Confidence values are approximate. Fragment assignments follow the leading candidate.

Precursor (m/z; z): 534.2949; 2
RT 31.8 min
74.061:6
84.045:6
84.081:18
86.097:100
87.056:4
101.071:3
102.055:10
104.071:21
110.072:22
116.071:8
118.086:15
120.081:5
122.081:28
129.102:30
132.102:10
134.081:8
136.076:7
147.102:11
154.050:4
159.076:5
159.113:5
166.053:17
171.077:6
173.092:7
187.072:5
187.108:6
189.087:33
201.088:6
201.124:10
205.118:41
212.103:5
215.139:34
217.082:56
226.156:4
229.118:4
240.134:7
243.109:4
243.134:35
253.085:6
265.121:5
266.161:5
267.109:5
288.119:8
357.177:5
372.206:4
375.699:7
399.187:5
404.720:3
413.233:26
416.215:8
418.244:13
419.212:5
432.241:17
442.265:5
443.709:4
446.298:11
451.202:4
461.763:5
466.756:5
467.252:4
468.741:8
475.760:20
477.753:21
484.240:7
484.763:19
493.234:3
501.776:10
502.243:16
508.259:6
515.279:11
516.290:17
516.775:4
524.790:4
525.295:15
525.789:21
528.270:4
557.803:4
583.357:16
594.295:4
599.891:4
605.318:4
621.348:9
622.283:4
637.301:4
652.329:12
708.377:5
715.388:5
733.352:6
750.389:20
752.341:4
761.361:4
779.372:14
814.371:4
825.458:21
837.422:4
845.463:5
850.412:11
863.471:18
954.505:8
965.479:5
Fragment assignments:
84.05: imm E-H2O
84.08: imm K-NH3
86.10: imm L/I
87.06: imm N
101.07: imm Q
102.06: imm E
110.07: imm H
118.09: y1
187.11: y2-H2O
201.12: internal IS
205.12: y2
215.14: a2
243.11: internal NQ
243.13: b2
266.16: internal HK
357.18: b3
375.70: b6^2
404.72: y7-NH3^2
413.23: y7^2
432.24: b7^2
446.30: y4
466.76: b8-H2O^2
475.76: b8^2
477.75: y8^2
525.30: p-H2O^2
583.36: y5
750.39: b6
825.46: y7
845.46: b7-H2O
863.47: b7
954.51: y8
Peptide call: IENQHKISV
Confidence in the match: firm
Monoisotopic mass: 1066.5771 Da
Intensity explained: 46%
Bond coverage: 8 of 8
From protein: Abnormal spindle-like microcephaly-associated protein (ASPM, Q8IZT6)
Protein positions: 734-742
Protein's organism: Homo sapiens
Measured neutral mass: 1066.575 Da
Order not fixed by the main ion series: none

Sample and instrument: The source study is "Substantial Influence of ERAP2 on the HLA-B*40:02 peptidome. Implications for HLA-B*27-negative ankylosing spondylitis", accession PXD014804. Species: Homo sapiens. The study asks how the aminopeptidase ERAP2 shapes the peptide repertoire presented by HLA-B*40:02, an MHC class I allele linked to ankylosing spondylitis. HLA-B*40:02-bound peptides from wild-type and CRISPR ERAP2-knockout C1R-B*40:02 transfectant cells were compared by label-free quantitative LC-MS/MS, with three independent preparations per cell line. Sample details: strain: HMy2.C1R transfected with HLA-B*40:02; material: B lymphoblastoid cells; extract: HLA class I-bound peptides (W6/32 immunoaffinity, acid elution). These peptides were analyzed without prior protease digestion. Instrument: Q Exactive (fragmentation by HCD).